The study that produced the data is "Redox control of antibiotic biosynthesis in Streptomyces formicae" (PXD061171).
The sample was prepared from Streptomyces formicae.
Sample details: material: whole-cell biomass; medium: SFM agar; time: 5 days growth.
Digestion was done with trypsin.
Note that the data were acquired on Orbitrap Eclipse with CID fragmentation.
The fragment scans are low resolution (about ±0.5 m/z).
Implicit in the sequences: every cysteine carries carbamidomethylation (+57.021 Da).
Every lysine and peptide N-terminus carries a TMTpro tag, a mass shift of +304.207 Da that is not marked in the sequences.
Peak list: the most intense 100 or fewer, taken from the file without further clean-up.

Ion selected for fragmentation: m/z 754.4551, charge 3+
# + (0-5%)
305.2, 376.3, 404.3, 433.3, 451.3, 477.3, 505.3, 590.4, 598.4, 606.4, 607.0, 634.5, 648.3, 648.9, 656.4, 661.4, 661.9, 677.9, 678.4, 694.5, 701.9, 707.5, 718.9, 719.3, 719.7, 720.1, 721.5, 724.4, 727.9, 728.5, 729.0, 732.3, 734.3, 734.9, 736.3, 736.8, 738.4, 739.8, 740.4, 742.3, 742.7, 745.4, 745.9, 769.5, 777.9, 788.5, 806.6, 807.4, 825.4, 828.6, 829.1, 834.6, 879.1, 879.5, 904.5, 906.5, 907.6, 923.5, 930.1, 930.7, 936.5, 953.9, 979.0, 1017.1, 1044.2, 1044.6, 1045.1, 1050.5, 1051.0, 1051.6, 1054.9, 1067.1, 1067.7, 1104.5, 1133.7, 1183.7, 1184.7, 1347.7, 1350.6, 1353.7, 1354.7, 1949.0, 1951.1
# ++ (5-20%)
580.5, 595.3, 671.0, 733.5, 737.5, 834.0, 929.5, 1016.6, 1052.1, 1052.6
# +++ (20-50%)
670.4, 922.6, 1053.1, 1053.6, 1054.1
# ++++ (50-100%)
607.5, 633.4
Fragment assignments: 595.3 = y3 +GSK, 922.6 = y6 +PTE, 677.9 = y7^2 +K, 728.5 = y8^2 +T, 879.1 = y11^2 +TTV, 929.5 = y12^2 +T, 404.3 = b1 +V, 907.6 = b6, 670.4 = b7^2 +K, 834.0 = b10^2 +PTE, 661.4 = b7-H2O^2, 923.5 = y6+i
Candidate: VTTTVTKPTEGSK
Conf.: 0.99
Molecular formula: C81[13C]21H176N18[15N]6O31; Calculated mass: 2260.3460 Da; Mass error: -1.1 ppm; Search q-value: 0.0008; Species: Streptomyces formicae; Neutral mass: 2260.343 Da; Peptide ends: one end was not made by the enzyme